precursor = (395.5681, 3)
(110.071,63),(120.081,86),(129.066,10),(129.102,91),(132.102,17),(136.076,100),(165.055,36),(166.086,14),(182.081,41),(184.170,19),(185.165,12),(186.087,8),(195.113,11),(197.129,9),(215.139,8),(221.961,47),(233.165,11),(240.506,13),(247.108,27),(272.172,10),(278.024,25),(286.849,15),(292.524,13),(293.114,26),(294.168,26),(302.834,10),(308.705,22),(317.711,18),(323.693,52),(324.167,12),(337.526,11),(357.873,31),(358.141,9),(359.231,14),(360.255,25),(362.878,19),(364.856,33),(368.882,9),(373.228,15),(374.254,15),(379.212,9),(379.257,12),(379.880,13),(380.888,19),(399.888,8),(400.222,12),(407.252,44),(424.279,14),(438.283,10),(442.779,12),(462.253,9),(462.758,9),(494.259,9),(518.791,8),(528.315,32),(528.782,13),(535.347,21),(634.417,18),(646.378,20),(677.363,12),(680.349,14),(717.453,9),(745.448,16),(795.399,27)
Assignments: 182.081 (y(1) +Y), 294.168 (b(2) +RH), 407.252 (b(3) +I), 535.347 (b(4) +K), 634.417 (b(5) +V), 317.711 (b(5)++), 374.254 (b(6)++ +I), 438.283 (b(7)++ +Q), 293.114 (y(2)-NH3), 308.705 (b(5)-H2O++), 379.257 (a(3)), 110.071 (imm H), 136.076 (imm Y)
Sequence: RHIKVIQQY
ID confidence: 0.99
Monoisotopic mass: 1183.6826 Da; Cleavages seen: 7 of 8; Organism: Homo sapiens; Measured neutral mass: 1183.682 Da; Order not shown by the fragments: R1-H2

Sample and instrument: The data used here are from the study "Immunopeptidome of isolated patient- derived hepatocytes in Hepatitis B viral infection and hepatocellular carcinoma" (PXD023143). The sample was sourced from Homo sapiens. Experimental condition: extract: HLA-I bound peptides (immunoprecipitation). The peptides were analyzed without enzymatic digestion. Acquisition details: instrument Orbitrap Fusion Lumos, fragmentation HCD.